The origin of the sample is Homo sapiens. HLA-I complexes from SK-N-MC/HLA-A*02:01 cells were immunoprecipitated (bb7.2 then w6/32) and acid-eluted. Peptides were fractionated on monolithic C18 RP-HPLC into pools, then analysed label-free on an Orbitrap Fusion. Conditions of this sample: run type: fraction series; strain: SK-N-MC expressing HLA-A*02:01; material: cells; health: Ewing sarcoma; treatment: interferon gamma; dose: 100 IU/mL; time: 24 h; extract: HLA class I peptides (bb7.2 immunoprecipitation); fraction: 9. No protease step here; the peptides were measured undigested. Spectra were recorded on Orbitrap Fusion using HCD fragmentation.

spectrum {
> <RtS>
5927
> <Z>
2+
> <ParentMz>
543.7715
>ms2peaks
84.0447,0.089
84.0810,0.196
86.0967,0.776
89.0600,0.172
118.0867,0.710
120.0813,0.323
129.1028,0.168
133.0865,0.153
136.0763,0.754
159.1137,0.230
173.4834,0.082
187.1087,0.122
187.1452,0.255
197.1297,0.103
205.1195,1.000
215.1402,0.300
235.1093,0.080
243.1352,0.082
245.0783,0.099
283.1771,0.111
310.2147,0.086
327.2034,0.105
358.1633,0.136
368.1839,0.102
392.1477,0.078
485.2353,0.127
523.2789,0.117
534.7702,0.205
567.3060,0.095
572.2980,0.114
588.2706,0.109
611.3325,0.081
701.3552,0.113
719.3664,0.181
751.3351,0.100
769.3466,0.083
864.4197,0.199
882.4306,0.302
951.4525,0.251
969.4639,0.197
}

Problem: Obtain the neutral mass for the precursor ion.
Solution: Neutral mass = 2 × (m/z − 1.00728) = 1085.528 Da.

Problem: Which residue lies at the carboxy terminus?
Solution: V = valine.

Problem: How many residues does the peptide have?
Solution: Length: 9 residues.

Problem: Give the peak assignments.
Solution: 84.0447: immonium E-H2O; 86.0967: immonium L/I; 118.0867: y1+; 120.0813: immonium F; 136.0763: immonium Y; 187.1087: y2-H2O+; 187.1452: a2+; 197.1297: b2-H2O+; 205.1195: y2+; 215.1402: b2+; 243.1352: int IE; 245.0783: int ED; 310.2147: b3-H2O+; 358.1633: int IED; 368.1839: y3+; 392.1477: int EDF; 534.7702: precursor-H2O++; 572.2980: b5+; 701.3552: b6-H2O+; 719.3664: b6+; 864.4197: b7-H2O+; 882.4306: b7+; 951.4525: b8-H2O+; 969.4639: b8+

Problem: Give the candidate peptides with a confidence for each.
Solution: {"ITIEDFYSV": 0.99}

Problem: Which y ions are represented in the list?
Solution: y1, y2 and y3.